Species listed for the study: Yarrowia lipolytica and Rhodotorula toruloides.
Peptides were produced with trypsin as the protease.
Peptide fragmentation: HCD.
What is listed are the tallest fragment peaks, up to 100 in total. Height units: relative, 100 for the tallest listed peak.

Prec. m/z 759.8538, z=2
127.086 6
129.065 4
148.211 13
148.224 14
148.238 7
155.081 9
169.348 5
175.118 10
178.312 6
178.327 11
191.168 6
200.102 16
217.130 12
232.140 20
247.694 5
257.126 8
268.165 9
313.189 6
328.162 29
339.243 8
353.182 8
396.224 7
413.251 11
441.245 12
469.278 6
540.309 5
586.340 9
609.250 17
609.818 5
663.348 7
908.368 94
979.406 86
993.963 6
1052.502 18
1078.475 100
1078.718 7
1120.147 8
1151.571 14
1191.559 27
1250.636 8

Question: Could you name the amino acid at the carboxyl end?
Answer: Arginine, i.e. R.

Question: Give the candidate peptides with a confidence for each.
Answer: AGAQIVAPSDMMDGR
Chance of being right: 99%

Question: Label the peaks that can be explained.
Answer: 1078.475 y10, 908.368 y8, 979.406 y9, 328.162 b4, 1191.559 y11, 232.140 y2, 609.250 y5, 200.102 b3, 441.245 b5, 413.251 a5, 175.118 y1, 268.165 int. VAP, 257.126 int. GAQ, 313.189 int. AQI, 540.309 b6, 129.065 b2